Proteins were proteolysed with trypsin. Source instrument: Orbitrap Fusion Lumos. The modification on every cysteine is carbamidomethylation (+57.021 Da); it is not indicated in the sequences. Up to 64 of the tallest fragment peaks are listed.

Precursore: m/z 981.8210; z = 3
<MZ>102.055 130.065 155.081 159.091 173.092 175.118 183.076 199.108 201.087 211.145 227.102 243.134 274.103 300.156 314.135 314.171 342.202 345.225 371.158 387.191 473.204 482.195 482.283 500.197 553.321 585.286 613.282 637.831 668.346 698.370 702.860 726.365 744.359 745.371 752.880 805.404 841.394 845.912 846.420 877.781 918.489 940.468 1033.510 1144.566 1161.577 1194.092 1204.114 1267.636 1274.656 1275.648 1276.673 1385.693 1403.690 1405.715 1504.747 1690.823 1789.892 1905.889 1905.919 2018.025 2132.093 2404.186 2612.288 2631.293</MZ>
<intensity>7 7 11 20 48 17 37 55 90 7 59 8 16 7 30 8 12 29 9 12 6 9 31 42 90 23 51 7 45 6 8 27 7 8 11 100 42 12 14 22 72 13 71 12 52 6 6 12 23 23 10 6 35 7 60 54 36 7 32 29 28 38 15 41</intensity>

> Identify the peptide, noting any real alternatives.
EALPESGELLDVWTELQDIHDAHGLR (99%)

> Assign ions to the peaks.
m/z 175.118: y1+
m/z 345.225: y3+
m/z 482.283: y4+
m/z 553.321: y5+
m/z 668.346: y6+
m/z 805.404: y7+
m/z 918.489: y8+
m/z 1033.510: y9+
m/z 1161.577: y10+
m/z 1274.656: y11+
m/z 637.831: y11++
m/z 1403.690: y12+
m/z 1504.747: y13+
m/z 752.880: y13++
m/z 1690.823: y14+
m/z 845.912: y14++
m/z 1789.892: y15+
m/z 2018.025: y17+
m/z 2404.186: y21+
m/z 201.087: b2+
m/z 314.171: b3+
m/z 1385.693: y12-H2O+
m/z 744.359: y13-NH3++
m/z 1194.092: y21-NH3++
m/z 2612.288: y23-H2O+
m/z 183.076: b2-H2O+
m/z 102.055: a1+
m/z 173.092: a2+
m/z 199.108: int. PE-CO
m/z 211.145: int. LP
m/z 227.102: int. PE
m/z 243.134: int. EL
m/z 274.103: int. ESG
m/z 300.156: int. GEL
m/z 314.135: int. PES
m/z 342.202: int. LLD
m/z 371.158: int. PESG
m/z 500.197: int. PESGE
m/z 613.282: int. PESGEL
m/z 159.091: imm W
m/z 846.420: y14++ isotope

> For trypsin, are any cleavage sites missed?
No, none.